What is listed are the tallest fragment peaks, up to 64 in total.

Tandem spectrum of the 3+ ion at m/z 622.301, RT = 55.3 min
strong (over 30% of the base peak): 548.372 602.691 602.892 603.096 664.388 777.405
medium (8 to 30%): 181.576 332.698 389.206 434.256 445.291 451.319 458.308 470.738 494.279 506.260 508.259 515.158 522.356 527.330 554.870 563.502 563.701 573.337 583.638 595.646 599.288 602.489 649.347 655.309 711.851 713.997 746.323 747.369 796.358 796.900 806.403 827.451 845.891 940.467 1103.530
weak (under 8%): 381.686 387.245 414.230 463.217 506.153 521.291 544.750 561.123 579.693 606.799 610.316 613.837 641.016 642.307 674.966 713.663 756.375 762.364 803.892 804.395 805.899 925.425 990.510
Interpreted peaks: {"y6-H3PO4 2+": 332.70, "y6 2+": 381.69, "y7-H3PO4 2+": 414.23, "b1": 434.26, "y4": 458.31, "y7 2+": 463.22, "b2": 521.29, "y5-H3PO4": 527.33, "y8 2+": 544.75, "b3": 649.35, "b8-H3PO4 2+": 655.31, "y6-H3PO4": 664.39, "b9-H3PO4 2+": 711.85, "b10-H3PO4 2+": 747.37, "y6": 762.36, "b4": 777.41, "b10 2+": 796.36, "b11-H3PO4 2+": 796.90, "y7-H3PO4": 827.45, "b11 2+": 845.89, "y7": 925.43, "b5": 940.47, "y8-H3PO4": 990.51, "b6": 1103.53}
Leading candidate: (tmtpro)-ESQQYYHS(ph)LAVR
Probability correct: 0.99
Mods: a TMTpro tag on the N-terminus and phosphorylation on S8
Chemical formula: C73[13C]7H123N20[15N]2O27P
Cleavages seen: 9 of 11
Species: Mus musculus
Neutral mass: 1863.881 Da
Residues whose order the peaks leave open: H7-S8, L9-A10

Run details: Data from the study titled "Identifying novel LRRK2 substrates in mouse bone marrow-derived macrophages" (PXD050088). Organism(s): Mus musculus. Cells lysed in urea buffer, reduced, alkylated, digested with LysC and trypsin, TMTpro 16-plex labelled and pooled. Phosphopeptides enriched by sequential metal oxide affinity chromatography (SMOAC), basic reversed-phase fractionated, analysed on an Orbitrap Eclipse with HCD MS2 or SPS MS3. Conditions of this sample: material: bone marrow-derived macrophages. Proteolytic enzyme: trypsin. Instrument: Orbitrap Eclipse (fragmentation by CID).